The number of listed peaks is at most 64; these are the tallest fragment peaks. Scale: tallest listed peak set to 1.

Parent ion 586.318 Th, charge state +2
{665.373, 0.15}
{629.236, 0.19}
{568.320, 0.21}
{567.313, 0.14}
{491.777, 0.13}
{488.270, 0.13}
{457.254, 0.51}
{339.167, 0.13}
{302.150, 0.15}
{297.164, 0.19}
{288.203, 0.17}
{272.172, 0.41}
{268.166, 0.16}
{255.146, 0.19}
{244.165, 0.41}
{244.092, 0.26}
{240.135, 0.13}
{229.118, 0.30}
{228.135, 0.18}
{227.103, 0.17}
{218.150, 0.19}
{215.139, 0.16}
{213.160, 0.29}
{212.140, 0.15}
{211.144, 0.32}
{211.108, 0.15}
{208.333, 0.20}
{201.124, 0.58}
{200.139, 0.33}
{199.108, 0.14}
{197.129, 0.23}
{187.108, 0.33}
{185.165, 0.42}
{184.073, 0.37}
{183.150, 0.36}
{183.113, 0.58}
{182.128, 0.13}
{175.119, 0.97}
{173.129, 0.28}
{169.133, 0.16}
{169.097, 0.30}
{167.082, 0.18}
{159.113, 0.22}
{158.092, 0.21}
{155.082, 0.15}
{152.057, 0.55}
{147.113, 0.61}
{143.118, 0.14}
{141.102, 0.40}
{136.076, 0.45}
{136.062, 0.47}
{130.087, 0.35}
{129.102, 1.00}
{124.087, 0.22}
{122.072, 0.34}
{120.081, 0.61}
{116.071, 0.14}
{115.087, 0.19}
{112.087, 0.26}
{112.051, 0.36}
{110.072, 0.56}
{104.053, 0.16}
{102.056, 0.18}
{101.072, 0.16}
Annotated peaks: {"101.072": "a1", "129.102": "y1-H2O", "130.087": "y1-NH3", "147.113": "y1", "200.139": "a2", "211.108": "b2-NH3", "228.135": "b2"}
Likeliest peptide: QVDGLNLDAVK, probability 55%; or something unlisted, probability 45%
Observed mass: 1170.621 Da

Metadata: Material from Neurospora crassa was analysed. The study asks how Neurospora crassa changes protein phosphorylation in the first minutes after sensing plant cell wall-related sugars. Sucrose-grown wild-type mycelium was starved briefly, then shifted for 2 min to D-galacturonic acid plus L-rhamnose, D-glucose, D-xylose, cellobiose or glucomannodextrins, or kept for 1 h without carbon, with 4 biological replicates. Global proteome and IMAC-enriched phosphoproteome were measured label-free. Sample conditions: strain: FGSC 2489; genotype: wild type; medium: Vogel's salts, pre-grown on 2% sucrose; treatment: glucomannodextrins; dose: 2 mM; time: 2 minute; extract: IMAC phosphopeptide enrichment. Digestion of the proteins employed trypsin. What were the spectra measured on? Q Exactive.